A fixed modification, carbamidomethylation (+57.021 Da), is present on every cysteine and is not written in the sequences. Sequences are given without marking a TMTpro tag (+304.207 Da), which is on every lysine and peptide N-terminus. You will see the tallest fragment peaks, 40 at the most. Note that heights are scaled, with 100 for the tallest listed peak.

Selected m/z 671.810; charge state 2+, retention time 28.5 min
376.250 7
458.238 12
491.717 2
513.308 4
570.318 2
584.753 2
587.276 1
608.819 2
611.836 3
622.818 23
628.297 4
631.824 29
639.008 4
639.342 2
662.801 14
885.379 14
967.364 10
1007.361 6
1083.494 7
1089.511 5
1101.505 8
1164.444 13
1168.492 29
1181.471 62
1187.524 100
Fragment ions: y(4) = 458.24; y(5) = 587.28; y(7) = 967.36; b(1) = 376.25; b(2) = 513.31; b(4) = 885.38; b(5)++ = 491.72; b(7) = 1168.49; b(7)++ = 584.75; precursor-H3PO4++ = 622.82; precursor-H2O++ = 662.80
Interpretation: AHY(+79.97)EPADR
Confidence in the match: 0.99
Close rivals: none close
Modified residues: phosphorylation on Y3
Monoisotopic mass: 1341.6039 Da
Explained intensity: 32%

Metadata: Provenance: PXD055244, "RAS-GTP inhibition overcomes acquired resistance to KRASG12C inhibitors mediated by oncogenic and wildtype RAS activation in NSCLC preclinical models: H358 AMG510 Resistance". The specimen is from Homo sapiens. Conditions of this sample: strain: NCI-H358; material: cells; mixed: parental and AMG510-resistant cells, untreated or AMG510-treated, 3 replicates each. The sample was digested using trypsin. The instrument used was Q Exactive.